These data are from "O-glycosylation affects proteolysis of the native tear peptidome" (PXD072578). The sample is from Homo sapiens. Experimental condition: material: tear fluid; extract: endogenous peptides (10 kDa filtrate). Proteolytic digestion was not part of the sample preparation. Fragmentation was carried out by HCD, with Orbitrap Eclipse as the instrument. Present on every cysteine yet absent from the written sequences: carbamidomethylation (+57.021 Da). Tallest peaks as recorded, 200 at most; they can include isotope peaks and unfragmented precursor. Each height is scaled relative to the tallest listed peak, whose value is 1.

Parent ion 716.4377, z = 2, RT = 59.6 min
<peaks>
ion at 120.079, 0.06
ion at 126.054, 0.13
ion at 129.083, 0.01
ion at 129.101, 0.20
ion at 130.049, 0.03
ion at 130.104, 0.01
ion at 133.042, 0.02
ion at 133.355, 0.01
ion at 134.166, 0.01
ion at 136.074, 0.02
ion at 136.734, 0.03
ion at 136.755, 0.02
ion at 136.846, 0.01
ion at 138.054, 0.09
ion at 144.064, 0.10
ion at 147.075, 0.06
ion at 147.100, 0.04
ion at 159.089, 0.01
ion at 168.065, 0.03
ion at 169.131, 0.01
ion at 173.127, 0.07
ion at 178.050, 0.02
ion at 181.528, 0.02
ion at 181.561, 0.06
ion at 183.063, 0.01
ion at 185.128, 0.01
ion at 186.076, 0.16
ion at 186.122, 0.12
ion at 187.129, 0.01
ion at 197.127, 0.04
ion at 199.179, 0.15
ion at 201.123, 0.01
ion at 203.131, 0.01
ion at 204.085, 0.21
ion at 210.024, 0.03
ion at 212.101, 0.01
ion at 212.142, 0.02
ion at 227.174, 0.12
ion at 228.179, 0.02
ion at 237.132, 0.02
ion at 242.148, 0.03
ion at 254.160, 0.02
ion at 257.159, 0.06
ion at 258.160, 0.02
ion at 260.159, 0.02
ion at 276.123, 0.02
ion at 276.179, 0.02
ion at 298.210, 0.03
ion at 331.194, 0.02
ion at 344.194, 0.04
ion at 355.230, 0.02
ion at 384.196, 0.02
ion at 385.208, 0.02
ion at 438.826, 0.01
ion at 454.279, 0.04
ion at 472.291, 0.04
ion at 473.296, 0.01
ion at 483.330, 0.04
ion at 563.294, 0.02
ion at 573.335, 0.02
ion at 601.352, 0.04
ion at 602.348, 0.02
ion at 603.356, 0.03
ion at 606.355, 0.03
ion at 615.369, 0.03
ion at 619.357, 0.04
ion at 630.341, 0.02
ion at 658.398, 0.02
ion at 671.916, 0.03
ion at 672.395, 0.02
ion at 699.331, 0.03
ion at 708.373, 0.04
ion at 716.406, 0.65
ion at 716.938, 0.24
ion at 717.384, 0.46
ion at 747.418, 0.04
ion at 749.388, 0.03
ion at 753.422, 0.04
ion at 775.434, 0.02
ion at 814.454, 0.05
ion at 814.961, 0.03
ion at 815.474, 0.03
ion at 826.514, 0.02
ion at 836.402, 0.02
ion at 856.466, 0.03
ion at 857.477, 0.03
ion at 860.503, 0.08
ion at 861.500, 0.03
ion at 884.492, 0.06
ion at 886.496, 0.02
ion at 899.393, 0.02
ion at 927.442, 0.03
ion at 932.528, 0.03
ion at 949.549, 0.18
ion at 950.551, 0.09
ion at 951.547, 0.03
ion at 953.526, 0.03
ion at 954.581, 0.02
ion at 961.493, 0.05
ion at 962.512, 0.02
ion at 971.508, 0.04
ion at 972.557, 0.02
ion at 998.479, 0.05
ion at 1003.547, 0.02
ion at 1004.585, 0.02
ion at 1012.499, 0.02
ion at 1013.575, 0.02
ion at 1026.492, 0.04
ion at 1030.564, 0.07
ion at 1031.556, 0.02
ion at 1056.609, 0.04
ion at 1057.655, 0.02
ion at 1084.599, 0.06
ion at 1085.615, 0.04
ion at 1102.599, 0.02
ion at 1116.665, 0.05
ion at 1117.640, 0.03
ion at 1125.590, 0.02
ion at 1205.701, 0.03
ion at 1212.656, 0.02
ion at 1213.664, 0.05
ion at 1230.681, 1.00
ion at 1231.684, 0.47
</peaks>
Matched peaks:
imm F	120.079
y2-18	185.128
a2	199.179
b2	227.174
b2 13C	228.179
b3	298.210
y3	331.194
b4	355.230
b5	483.330
y11^2+	603.356
y5	606.355
b11^2+	615.369
b12^2+	671.916
y6	753.422
b8	826.514
y8-17	932.528
y8	949.549
y8 13C	950.551
y8 13C2	951.547
y10-17	1117.640
y11	1205.701
Possible peptides:
  LLAGKPVFKFQLA (high)
Formula: C71H114N16O15 | Calculated mass: 1430.8650 Da | Mass error: -2.9 ppm | Share of listed intensity explained: 14% | Bond coverage: 9 of 12 | From protein: Secretoglobin family 1D member 1 (SCGB1D1, O95968) | Protein positions: 35-47 | Protein's organism: Homo sapiens